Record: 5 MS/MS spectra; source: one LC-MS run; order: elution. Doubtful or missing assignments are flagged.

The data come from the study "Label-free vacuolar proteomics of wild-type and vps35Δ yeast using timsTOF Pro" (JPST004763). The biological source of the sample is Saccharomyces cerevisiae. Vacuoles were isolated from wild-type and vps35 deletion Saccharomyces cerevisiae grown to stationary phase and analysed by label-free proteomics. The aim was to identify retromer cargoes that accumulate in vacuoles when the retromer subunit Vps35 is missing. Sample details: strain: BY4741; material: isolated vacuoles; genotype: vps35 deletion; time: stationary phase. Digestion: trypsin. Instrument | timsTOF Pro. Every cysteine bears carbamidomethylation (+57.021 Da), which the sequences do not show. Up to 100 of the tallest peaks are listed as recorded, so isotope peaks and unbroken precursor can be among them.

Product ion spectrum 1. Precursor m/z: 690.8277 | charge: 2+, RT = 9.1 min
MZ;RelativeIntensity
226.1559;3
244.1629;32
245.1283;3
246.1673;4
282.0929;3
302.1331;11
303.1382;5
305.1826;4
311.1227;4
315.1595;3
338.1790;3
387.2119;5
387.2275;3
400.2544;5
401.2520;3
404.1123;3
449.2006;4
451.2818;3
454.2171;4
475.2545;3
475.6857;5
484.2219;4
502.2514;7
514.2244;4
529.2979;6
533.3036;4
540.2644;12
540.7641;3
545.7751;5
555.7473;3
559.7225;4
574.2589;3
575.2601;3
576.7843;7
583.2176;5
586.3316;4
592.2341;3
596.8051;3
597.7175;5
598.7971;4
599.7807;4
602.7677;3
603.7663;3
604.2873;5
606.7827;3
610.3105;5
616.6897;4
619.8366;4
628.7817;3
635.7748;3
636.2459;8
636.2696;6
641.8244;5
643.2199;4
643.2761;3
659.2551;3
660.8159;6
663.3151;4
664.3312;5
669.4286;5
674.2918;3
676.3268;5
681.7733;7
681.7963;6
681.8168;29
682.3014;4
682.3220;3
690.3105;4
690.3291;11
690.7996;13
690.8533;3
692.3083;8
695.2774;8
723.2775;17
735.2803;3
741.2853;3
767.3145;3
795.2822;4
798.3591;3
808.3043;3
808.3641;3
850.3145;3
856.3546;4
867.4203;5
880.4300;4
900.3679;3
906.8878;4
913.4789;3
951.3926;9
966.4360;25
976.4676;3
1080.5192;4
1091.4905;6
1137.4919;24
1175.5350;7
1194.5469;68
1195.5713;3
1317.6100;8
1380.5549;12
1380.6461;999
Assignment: no reliable match

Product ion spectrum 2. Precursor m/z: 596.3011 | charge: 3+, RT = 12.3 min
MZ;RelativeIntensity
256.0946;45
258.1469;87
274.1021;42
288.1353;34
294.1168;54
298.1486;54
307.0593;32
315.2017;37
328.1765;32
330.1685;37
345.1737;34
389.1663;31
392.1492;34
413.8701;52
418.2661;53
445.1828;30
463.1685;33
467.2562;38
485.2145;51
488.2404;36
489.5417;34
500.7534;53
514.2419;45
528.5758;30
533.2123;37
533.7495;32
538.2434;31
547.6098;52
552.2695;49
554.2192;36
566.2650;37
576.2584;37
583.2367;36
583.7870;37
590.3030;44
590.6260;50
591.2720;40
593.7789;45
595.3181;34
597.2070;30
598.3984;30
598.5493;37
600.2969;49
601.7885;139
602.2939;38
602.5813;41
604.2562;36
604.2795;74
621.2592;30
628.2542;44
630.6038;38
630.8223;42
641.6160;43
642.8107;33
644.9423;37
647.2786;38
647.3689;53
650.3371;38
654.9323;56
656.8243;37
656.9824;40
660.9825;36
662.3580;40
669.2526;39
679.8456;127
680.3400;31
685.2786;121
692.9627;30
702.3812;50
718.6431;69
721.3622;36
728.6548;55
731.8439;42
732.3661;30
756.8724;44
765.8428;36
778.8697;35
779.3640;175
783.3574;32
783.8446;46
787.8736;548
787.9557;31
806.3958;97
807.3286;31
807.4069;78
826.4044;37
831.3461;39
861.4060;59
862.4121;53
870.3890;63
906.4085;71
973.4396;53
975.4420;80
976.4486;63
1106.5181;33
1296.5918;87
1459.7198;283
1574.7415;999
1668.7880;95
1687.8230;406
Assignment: unassigned

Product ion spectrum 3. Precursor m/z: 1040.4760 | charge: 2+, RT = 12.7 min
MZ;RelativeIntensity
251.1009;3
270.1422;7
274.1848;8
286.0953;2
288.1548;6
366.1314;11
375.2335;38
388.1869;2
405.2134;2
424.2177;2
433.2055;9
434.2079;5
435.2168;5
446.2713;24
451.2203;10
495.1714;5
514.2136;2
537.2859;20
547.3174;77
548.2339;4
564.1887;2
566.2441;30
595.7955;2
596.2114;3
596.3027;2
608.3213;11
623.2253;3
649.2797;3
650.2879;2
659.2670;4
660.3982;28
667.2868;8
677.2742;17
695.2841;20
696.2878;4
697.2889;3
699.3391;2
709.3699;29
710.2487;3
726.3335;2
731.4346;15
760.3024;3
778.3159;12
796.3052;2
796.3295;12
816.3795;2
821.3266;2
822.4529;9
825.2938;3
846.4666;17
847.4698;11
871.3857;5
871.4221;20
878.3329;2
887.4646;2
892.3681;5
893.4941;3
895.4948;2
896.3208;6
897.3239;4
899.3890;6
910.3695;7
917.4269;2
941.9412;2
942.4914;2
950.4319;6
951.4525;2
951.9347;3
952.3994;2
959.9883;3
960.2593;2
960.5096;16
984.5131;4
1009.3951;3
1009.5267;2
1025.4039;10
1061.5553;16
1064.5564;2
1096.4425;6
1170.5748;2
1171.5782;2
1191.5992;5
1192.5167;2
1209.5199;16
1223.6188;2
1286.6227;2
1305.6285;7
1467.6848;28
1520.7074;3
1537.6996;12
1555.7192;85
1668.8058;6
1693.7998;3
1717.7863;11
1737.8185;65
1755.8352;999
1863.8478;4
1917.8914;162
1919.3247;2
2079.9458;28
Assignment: unassigned

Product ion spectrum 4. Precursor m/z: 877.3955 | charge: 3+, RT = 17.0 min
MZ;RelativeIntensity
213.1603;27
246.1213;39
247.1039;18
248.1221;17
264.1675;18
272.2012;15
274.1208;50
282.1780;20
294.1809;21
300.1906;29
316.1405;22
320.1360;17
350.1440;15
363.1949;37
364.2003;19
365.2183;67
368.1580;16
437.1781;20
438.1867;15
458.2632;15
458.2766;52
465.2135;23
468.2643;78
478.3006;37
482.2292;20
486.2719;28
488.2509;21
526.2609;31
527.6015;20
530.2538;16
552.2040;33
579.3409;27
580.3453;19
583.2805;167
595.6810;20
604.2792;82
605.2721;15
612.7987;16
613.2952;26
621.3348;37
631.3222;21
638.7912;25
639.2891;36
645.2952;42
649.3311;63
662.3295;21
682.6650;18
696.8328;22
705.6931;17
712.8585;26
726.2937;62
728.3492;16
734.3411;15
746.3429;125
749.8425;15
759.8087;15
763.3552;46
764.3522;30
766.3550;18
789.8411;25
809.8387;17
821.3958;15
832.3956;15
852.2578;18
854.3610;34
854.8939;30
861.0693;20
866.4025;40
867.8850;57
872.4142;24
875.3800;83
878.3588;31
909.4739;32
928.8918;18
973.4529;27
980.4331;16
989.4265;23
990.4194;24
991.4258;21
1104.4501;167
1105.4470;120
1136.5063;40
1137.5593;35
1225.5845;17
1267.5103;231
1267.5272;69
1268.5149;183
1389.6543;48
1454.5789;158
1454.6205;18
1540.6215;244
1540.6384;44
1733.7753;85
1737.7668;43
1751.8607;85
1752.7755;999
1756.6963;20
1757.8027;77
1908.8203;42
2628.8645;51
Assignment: not identified
Some peaks fit a peptide that may have been co-isolated: SPLTEQSTEYASISNNSDQTIAFK (3+), giving 294.1809 = y2+, 365.2183 = y3+, 478.3006 = y4+, 909.4739 = y8+, 973.4529 = b9+, 1136.5063 = b10+, 1137.5593 = y10+

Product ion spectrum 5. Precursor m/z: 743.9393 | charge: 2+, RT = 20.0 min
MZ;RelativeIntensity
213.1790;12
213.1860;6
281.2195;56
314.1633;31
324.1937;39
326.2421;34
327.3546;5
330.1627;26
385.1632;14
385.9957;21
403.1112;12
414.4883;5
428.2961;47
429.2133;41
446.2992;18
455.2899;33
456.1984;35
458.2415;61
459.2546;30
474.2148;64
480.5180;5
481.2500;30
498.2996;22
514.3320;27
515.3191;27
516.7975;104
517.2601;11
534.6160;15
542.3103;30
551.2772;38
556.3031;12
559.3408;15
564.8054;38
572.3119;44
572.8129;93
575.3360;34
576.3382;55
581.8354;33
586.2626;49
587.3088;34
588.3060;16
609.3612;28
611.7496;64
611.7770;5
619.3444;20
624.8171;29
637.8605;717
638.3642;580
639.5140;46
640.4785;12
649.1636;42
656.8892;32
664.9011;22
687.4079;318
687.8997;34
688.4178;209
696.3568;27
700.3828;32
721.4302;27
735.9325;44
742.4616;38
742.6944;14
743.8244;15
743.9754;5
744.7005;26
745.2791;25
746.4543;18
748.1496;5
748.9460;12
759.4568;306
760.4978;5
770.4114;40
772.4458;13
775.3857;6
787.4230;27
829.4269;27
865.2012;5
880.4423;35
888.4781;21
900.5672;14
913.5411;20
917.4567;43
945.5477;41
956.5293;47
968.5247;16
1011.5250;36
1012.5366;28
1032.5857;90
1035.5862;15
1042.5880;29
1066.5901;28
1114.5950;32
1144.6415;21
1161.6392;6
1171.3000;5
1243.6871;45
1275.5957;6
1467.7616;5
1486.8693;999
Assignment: unknown